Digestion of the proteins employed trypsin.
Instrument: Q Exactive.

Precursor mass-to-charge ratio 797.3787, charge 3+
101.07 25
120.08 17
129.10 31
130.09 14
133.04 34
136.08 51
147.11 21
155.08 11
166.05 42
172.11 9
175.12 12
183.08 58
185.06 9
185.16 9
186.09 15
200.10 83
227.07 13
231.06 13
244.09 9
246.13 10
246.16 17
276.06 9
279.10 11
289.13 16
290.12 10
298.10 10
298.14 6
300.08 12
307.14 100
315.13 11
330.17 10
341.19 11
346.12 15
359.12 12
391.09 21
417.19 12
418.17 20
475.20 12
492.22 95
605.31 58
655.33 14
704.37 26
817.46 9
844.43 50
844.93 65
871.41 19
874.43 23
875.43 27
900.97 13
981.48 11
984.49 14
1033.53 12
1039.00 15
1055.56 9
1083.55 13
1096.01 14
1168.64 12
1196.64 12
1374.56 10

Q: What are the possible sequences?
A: {"AQDDC[+57.0215]LPSRWQSEIVIGQC[+57.0215]K": 0.99}

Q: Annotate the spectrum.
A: 101.07: Q immonium | 129.10: y(1)-H2O | 130.09: y(1)-NH3 | 133.04: C(cam) immonium | 147.11: y(1) | 172.11: a(2) | 183.08: b(2)-NH3 | 186.09: internal-GQ | 200.10: b(2) | 231.06: internal-DD | 244.09: internal-QD | 276.06: internal-DC[+57.0215] | 289.13: y(2)-H2O | 290.12: y(2)-NH3 | 298.10: b(3)-NH3 | 307.14: y(2) | 315.13: b(3) | 330.17: internal-SEI | 341.19: internal-PSR | 346.12: internal-GQC[+57.0215] | 359.12: internal-QDD | 391.09: internal-DDC[+57.0215] | 417.19: y(3)-H2O | 418.17: y(3)-NH3 | 475.20: y(4)-NH3 | 492.22: y(4) | 605.31: y(5) | 655.33: internal-PSRWQ | 704.37: y(6) | 817.46: y(7) | 844.43: y(14)^2 | 844.93: y(14)^2 13C | 900.97: y(15)^2 | 1033.53: y(9) | 1096.01: y(18)^2

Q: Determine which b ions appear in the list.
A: b2 and b3.